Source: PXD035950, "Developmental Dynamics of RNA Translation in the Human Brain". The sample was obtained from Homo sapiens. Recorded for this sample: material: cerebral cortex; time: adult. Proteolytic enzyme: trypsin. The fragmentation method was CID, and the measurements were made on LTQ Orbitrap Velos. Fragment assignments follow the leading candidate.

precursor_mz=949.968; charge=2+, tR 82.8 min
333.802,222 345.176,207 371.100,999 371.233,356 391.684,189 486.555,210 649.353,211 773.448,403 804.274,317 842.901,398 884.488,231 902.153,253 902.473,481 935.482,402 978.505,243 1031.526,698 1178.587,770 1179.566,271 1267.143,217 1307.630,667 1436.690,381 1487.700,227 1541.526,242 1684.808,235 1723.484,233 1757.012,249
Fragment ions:
  773.448 y7
  902.473 y8 +E
  1031.526 y9 +Q(deam)
  1178.587 y10 +F
  1307.630 y11 +Q(deam)
  1436.690 y12 +E
  1684.808 y14 +TF
  842.901 y14 2+
  884.488 y8-H2O
Suggested sequence: TITFEQ(deam)FQ(deam)EALEELAK [fairly confident, 90%]
PTMs: deamidation on Q6 and deamidation on Q8; Chemical formula: C86H131N17O31; Cleavages seen: 7 of 15; Protein's organism: Homo sapiens; Neutral mass: 1897.921 Da